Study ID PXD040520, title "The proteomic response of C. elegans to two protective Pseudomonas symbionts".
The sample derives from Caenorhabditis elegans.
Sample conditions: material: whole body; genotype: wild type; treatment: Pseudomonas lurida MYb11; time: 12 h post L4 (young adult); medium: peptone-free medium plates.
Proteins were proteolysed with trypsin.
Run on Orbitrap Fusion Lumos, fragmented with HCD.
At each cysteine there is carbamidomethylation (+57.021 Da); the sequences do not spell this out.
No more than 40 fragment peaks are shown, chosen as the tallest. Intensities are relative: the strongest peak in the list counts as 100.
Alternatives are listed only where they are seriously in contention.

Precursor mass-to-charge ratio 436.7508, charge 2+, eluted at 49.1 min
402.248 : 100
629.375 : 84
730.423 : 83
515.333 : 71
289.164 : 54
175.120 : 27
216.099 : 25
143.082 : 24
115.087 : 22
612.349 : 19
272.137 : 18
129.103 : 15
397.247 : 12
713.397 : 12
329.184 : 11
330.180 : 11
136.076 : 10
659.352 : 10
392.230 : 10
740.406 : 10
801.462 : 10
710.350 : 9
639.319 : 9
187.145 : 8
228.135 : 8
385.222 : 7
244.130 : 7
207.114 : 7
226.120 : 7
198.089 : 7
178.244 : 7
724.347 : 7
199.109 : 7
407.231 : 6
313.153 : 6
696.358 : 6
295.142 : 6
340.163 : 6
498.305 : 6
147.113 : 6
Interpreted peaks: y1 +R at 175.120; y2 +N at 289.164; y3 +I at 402.248; y4 +L at 515.333; y5 +N at 629.375; y6 +T at 730.423; y7 +A at 801.462; b2 +AA at 143.082; b3 +T at 244.130; y2-NH3 at 272.137; y3-NH3 at 385.222; y4-NH3 at 498.305; y5-NH3 at 612.349; y6-NH3 at 713.397; y7-H2O^2 at 392.230; b3-H2O at 226.120; b4-H2O at 340.163; a2 at 115.087; internal TN-H2O at 198.089; internal TN at 216.099; internal NL at 228.135; internal TNL at 329.184
Matches: {"AATNLINR": "99%"}
Mods: none
Formula: C36H65N13O12
Explained intensity: 80%
Bond coverage: 7 of 7
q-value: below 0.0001